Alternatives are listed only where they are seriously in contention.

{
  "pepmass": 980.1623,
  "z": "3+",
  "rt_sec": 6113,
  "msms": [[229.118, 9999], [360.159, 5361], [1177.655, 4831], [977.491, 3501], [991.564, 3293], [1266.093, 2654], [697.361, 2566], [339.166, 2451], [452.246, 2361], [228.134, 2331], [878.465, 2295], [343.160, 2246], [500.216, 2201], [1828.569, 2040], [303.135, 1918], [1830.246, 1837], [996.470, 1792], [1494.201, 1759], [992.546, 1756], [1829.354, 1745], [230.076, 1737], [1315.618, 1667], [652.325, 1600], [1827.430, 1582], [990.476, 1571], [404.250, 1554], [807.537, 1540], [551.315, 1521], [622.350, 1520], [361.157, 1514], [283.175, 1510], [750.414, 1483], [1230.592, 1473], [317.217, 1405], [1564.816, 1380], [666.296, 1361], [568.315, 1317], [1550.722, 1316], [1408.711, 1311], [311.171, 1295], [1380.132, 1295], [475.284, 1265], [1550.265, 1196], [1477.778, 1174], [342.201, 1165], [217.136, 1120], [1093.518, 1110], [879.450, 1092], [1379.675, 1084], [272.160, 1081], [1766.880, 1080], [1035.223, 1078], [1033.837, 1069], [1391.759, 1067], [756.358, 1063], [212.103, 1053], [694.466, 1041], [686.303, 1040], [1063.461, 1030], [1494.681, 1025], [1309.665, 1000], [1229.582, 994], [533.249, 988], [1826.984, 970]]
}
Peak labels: 317.217 -> y3 +GLK | 404.250 -> y4 +S | 475.284 -> y5 +A | 622.350 -> y6 +F | 750.414 -> y7 +Q | 878.465 -> y8 +Q | 991.564 -> y9 +L | 1177.655 -> y11 +SV | 1477.778 -> y14 +SNV | 1564.816 -> y15 +S | 879.450 -> y28^3 | 303.135 -> b2 +(+42.01)-M(+15.99)L | 360.159 -> b3 +G | 686.303 -> b7 | 1309.665 -> y28-H2O^2 | 500.216 -> b5-H2O | 272.160 -> internal-LGT | 311.171 -> internal-PAAA
Top candidate: (+42.01)-M(+15.99)LGTGPAAATTAATTSSNVSVLQQFASGLK, good, 90%
PTMs: acetylation on the N-terminus and oxidation on M1
Molecular formula: C125H208N34O45S
Precursor mass error: -3.5 ppm
Intensity explained: 31%
Bond coverage: 13 of 29
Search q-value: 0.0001
Protein: Serine/threonine-protein kinase mTOR (MTOR, P42345)
Measured neutral mass: 2937.465 Da

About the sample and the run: The biological material was derived from Homo sapiens. Sample details: strain: HEK293; material: cell lysate; extract: GFP-Trap affinity pull-down. Protein cleavage by trypsin. The peptide ions were fragmented by HCD; the mass spectrometer was Q Exactive HF-X.